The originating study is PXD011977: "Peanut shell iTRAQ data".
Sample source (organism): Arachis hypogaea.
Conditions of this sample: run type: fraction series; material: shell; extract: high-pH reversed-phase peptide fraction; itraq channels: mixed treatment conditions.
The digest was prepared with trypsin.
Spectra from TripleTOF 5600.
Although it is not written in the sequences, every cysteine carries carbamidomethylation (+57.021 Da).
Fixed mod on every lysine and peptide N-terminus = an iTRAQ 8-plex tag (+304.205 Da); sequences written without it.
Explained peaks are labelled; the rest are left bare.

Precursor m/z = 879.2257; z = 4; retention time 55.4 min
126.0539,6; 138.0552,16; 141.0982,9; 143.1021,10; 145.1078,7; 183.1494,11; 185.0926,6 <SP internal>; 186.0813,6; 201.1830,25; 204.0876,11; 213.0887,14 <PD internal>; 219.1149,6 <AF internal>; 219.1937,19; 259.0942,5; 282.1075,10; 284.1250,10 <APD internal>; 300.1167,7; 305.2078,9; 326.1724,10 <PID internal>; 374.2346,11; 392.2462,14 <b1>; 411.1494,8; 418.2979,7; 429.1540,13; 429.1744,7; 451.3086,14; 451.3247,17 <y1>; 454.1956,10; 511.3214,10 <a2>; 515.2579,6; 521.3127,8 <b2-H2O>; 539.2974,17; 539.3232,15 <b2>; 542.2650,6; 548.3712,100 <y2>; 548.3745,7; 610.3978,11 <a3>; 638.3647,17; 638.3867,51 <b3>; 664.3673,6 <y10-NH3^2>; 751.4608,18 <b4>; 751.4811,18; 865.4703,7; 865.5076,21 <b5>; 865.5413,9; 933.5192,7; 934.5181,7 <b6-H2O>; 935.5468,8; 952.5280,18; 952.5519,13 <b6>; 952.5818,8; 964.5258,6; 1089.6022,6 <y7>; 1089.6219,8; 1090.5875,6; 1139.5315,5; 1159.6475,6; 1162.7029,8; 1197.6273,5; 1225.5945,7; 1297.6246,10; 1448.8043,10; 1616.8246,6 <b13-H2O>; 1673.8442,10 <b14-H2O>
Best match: SFVINSPIDNGADGIAFFIAAPDSEIPK [fairly high, 90%]
Mods: only the fixed ones | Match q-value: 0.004 | Measured neutral mass: 3512.874 Da | Termini: one end was not made by the enzyme | Residues whose order the peaks leave open: P7-A21, P22-I26